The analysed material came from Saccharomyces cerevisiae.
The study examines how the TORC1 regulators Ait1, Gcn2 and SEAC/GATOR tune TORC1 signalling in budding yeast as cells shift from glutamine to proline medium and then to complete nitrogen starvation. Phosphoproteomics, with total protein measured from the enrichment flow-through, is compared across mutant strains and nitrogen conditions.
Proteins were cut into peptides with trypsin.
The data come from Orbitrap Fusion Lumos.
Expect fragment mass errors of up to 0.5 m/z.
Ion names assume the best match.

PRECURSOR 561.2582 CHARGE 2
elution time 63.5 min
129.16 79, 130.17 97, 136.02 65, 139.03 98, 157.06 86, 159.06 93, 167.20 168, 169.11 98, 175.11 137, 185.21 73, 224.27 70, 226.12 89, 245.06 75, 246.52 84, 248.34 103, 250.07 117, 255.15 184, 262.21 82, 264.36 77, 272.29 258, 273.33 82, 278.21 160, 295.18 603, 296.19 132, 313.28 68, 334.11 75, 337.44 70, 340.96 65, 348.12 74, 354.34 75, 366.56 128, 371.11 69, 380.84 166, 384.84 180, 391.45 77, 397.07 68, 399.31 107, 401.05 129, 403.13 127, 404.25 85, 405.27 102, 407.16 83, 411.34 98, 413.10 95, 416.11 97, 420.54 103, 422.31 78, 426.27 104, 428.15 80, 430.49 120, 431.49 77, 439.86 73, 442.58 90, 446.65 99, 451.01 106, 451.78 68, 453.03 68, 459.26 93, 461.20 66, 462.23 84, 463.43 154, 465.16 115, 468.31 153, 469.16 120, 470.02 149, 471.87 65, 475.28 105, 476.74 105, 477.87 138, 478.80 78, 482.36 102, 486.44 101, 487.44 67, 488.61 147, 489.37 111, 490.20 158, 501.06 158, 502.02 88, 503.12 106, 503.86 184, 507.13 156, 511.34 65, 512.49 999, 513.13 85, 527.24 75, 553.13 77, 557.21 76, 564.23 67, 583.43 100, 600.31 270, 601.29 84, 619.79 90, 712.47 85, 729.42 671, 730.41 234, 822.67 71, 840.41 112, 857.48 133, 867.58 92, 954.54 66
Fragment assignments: y1 175.11, y2 272.29, y4 486.44, y5 600.31, y6 729.42, y7 857.48, y8 954.54, y8^2+ 477.87, y2-17 255.15, y4-18 468.31, y7-17 840.41, b3-98 295.18, parent-98^2+ 512.49, y5 isotope 601.29, y6 isotope 730.41
Candidate sequences:
  S[+79.9663]PQENTLPR, very strong
PTMs: phosphorylation on S1
Chemical formula: C43H73N14O19P
Backbone bonds with an ion: 7 of 8
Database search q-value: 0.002
Organism: Saccharomyces cerevisiae
Order not shown by the fragments: T6-L7